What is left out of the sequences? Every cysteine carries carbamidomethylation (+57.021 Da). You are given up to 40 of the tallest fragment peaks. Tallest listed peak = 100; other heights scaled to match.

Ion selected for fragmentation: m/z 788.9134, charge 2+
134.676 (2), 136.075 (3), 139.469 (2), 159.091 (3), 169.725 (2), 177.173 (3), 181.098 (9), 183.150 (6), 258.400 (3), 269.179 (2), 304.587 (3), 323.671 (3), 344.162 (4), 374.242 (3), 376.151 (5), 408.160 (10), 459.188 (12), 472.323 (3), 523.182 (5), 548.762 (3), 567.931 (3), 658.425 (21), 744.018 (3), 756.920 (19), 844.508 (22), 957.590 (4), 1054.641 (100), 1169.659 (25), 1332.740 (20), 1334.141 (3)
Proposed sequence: M(ox)PYDPLWSVIAIR, 99%
Mods: oxidation on M1 | Explained intensity: 87% | Bonds covered: 7 of 12 | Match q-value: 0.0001 | Precursor neutral mass: 1575.812 Da | Order not fixed by the main ion series: M1-P2, S8-V9, I10-R13
Peak annotations:
m/z 1054.64: y9
m/z 1169.66: y10
m/z 844.51: y7
m/z 658.43: y6
m/z 1332.74: y11
m/z 756.92: precursor-CH4SO++
m/z 459.19: b4-CH4SO
m/z 408.16: b3
m/z 181.10: b2-CH4SO
m/z 376.15: int PYD
m/z 523.18: b4
m/z 957.59: y8
m/z 344.16: b3-CH4SO
m/z 472.32: y4
m/z 136.08: immonium Y
m/z 159.09: immonium W

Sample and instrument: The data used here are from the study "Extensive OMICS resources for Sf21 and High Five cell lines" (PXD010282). The study covers Spodoptera frugiperda and Trichoplusia ni. Sample conditions: strain: High Five; material: cells; extract: tryptic peptides, high pH reversed-phase prefractionated; method: MaxQuant Andromeda peak list, HCD FTMS. The protease here was trypsin. Charge deconvolution was applied to those fragments whose charge was readable.